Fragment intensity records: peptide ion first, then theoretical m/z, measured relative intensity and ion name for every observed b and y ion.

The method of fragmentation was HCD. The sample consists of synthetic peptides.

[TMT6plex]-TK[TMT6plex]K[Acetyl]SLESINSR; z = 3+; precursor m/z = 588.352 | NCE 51
```
(175.119, 100) "y(1)"
(262.151, 30) "y(2)"
(331.218, 28) "b(1)"
(344.742, 14) "b(2)++"
(376.194, 19) "y(3)"
(429.794, 38) "b(3)++"
(473.310, 58) "b(4)++"
(489.278, 12) "y(4)"
(529.852, 18) "b(5)++"
(576.310, 33) "y(5)"
(594.374, 27) "b(6)++"
(637.890, 2) "b(7)++"
(705.353, 7) "y(6)"
(818.437, 6) "y(7)"
(905.469, 8) "y(8)"
(1075.574, 4) "y(9)"
```

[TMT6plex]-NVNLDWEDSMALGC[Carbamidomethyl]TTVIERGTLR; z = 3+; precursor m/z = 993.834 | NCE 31
```
(175.119, 14) "y(1)"
(288.203, 3) "y(2)"
(301.690, 16) "y(5)++"
(344.213, 14) "b(1)"
(422.754, 1) "y(7)++"
(443.282, 10) "b(2)"
(446.272, 7) "y(4)"
(472.288, 1) "y(8)++"
(522.812, 2) "y(9)++"
(557.324, 11) "b(3)"
(573.336, 4) "y(10)++"
(602.373, 3) "y(5)"
(653.351, 3) "y(11)++"
(670.409, 11) "b(4)"
(681.862, 5) "y(12)++"
(731.416, 1) "y(6)"
(738.404, 5) "y(13)++"
(773.922, 4) "y(14)++"
(785.435, 62) "b(5)"
(839.442, 4) "y(15)++"
(882.958, 100) "y(16)++"
(940.472, 20) "y(17)++"
(971.515, 17) "b(6)"
(1004.993, 6) "y(18)++"
(1044.616, 2) "y(9)"
(1098.033, 88) "y(19)++"
(1100.557, 10) "b(7)"
(1155.546, 15) "y(20)++"
(1212.088, 6) "y(21)++"
(1215.584, 30) "b(8)"
(1267.615, 5) "b(20)++"
(1269.110, 20) "y(22)++"
(1302.616, 10) "b(9)"
(1318.644, 13) "y(23)++"
(1362.716, 4) "y(12)"
(1403.191, 14) "b(23)++"
(1433.657, 4) "b(10)"
(1504.694, 5) "b(11)"
(1617.778, 4) "b(12)"
```

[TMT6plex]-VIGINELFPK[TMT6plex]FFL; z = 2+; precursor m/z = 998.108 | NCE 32
```
(329.239, 69) "b(1)"
(442.323, 43) "b(2)"
(499.344, 33) "b(3)"
(612.428, 26) "b(4)"
(726.471, 12) "b(5)"
(783.497, 4) "y(4)"
(785.492, 33) "b(10)++"
(855.514, 27) "b(6)"
(859.026, 34) "b(11)++"
(880.549, 100) "y(5)"
(932.560, 23) "b(12)++"
(968.598, 32) "b(7)"
(1027.618, 24) "y(6)"
(1115.666, 35) "b(8)"
(1140.702, 10) "y(7)"
(1269.745, 5) "y(8)"
(1383.787, 10) "y(9)"
(1496.871, 1) "y(10)"
(1553.893, 8) "y(11)"
(1666.977, 6) "y(12)"
```

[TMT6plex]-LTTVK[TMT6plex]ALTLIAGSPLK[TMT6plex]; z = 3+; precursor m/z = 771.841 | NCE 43
```
(293.710, 7) "y(3)++"
(343.254, 33) "b(1)"
(376.276, 81) "y(1)"
(444.302, 16) "b(2)"
(489.360, 14) "y(2)"
(501.342, 40) "b(5)++"
(536.860, 59) "b(6)++"
(545.350, 19) "b(3)"
(586.413, 82) "y(3)"
(593.402, 59) "b(7)++"
(643.926, 100) "b(8)++"
(644.418, 61) "b(4)"
(673.445, 17) "y(4)"
(700.468, 43) "b(9)++"
(730.466, 39) "y(5)"
(757.010, 19) "b(10)++"
(792.529, 9) "b(11)++"
(801.503, 43) "y(6)"
(821.039, 6) "b(12)++"
(835.553, 2) "y(12)++"
(864.555, 3) "b(13)++"
(914.587, 16) "y(7)"
(935.611, 2) "y(14)++"
(986.135, 2) "y(15)++"
(1001.676, 5) "b(5)"
(1027.671, 7) "y(8)"
(1072.713, 5) "b(6)"
(1128.719, 6) "y(9)"
(1185.797, 3) "b(7)"
(1241.803, 4) "y(10)"
(1286.845, 3) "b(8)"
(1312.840, 2) "y(11)"
(1399.929, 2) "b(9)"
(1513.013, 1) "b(10)"
```

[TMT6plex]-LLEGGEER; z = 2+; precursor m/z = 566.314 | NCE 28
```
(175.119, 37) "y(1)"
(304.162, 100) "y(2)"
(343.254, 23) "b(1)"
(456.338, 12) "b(2)"
(490.226, 1) "y(4)"
(547.247, 27) "y(5)"
(585.381, 29) "b(3)"
(642.402, 5) "b(4)"
(676.290, 7) "y(6)"
(699.424, 9) "b(5)"
(789.374, 16) "y(7)"
(828.466, 59) "b(6)"
(957.509, 17) "b(7)"
```

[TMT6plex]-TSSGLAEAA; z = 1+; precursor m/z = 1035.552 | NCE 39
```
(161.092, 2) "y(2)"
(331.218, 37) "b(1)"
(418.250, 32) "b(2)"
(505.282, 31) "b(3)"
(562.303, 67) "b(4)"
(675.387, 91) "b(5)"
(746.425, 72) "b(6)"
(875.467, 100) "b(7)"
(946.504, 35) "b(8)"
```

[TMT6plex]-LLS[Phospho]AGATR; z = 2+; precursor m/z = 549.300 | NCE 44
```
(175.119, 100) "y(1)"
(276.167, 11) "y(2)"
(343.254, 64) "b(1)"
(347.204, 6) "y(3)"
(404.225, 13) "y(4)"
(456.338, 23) "b(2)"
(475.262, 24) "y(5)"
(751.395, 2) "b(5)"
```

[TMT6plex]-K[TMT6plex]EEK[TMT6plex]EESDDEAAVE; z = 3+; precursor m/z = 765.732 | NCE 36
```
(148.060, 60) "y(1)"
(247.129, 68) "y(2)"
(358.739, 4) "b(2)++"
(423.260, 4) "b(3)++"
(587.428, 4) "b(1)"
(601.889, 8) "b(4)++"
(666.411, 12) "b(5)++"
(730.932, 16) "b(6)++"
(831.961, 28) "b(8)++"
(889.475, 60) "b(9)++"
(953.996, 76) "b(10)++"
(989.515, 100) "b(11)++"
(1025.033, 84) "b(12)++"
```

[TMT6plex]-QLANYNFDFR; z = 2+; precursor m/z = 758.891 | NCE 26
```
(175.119, 7) "y(1)"
(322.187, 100) "y(2)"
(358.229, 15) "b(1)"
(437.214, 1) "y(3)"
(471.313, 9) "b(2)"
(542.350, 14) "b(3)"
(656.393, 6) "b(4)"
(698.326, 2) "y(5)"
(819.456, 6) "b(5)"
(933.499, 5) "b(6)"
(975.432, 3) "y(7)"
(1046.469, 8) "y(8)"
(1080.568, 4) "b(7)"
(1159.553, 11) "y(9)"
(1195.594, 69) "b(8)"
(1342.663, 4) "b(9)"
```

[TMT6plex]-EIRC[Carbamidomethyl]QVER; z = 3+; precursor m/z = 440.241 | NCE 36
```
(175.119, 100) "y(1)"
(304.162, 9) "y(2)"
(314.703, 7) "b(3)++"
(346.163, 2) "y(5)++"
(359.213, 32) "b(1)"
(394.718, 3) "b(4)++"
(403.230, 19) "y(3)"
(458.747, 18) "b(5)++"
(472.297, 16) "b(2)"
(480.756, 36) "y(7)++"
(508.281, 7) "b(6)++"
(531.289, 9) "y(4)"
(572.803, 19) "b(7)++"
(691.319, 18) "y(5)"
```

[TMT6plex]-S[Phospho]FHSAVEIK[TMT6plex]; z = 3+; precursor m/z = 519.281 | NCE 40
```
(341.152, 60) "b(3)++"
(376.276, 100) "y(1)"
(384.668, 40) "b(4)++"
(420.186, 14) "b(5)++"
(469.720, 4) "b(6)++"
(489.360, 68) "y(2)"
(618.402, 61) "y(3)"
(681.296, 4) "b(3)"
(717.471, 22) "y(4)"
(788.508, 9) "y(5)"
(875.540, 7) "y(6)"
```

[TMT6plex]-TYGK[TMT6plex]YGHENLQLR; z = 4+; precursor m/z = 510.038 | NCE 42
```
(175.119, 30) "y(1)"
(288.203, 10) "y(2)"
(331.218, 8) "b(1)"
(416.262, 13) "y(3)"
(422.573, 9) "b(7)+++"
(454.784, 42) "b(4)++"
(465.587, 5) "b(8)+++"
(494.281, 6) "b(2)"
(503.601, 10) "b(9)+++"
(529.346, 13) "y(4)"
(536.316, 29) "b(5)++"
(541.296, 5) "b(10)+++"
(564.826, 100) "b(6)++"
(633.356, 9) "b(7)++"
(643.389, 28) "y(5)"
(772.431, 25) "y(6)"
(966.512, 4) "y(8)"
```

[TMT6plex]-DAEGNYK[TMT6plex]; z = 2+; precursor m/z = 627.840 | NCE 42
```
(345.197, 100) "b(1)"
(376.276, 65) "y(1)"
(416.234, 46) "b(2)"
(539.339, 43) "y(2)"
(545.277, 57) "b(3)"
(602.298, 22) "b(4)"
(653.382, 20) "y(3)"
(710.403, 38) "y(4)"
(716.341, 68) "b(5)"
(879.405, 18) "b(6)"
(910.483, 38) "y(6)"
```

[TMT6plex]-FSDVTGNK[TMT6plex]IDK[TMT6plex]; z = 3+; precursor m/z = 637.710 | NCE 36
```
(376.276, 94) "y(1)"
(377.239, 24) "b(1)"
(464.271, 10) "b(2)"
(481.326, 11) "y(4)++"
(491.303, 39) "y(2)"
(538.347, 7) "y(5)++"
(566.858, 20) "y(6)++"
(579.298, 89) "b(3)"
(604.387, 20) "y(3)"
(617.382, 27) "y(7)++"
(654.372, 25) "b(8)++"
(666.916, 79) "y(8)++"
(678.366, 20) "b(4)"
(710.914, 15) "b(9)++"
(724.430, 20) "y(9)++"
(767.946, 59) "y(10)++"
(768.427, 100) "b(10)++"
(779.414, 8) "b(5)"
(836.435, 7) "b(6)"
(950.478, 10) "b(7)"
(1233.757, 7) "y(7)"
```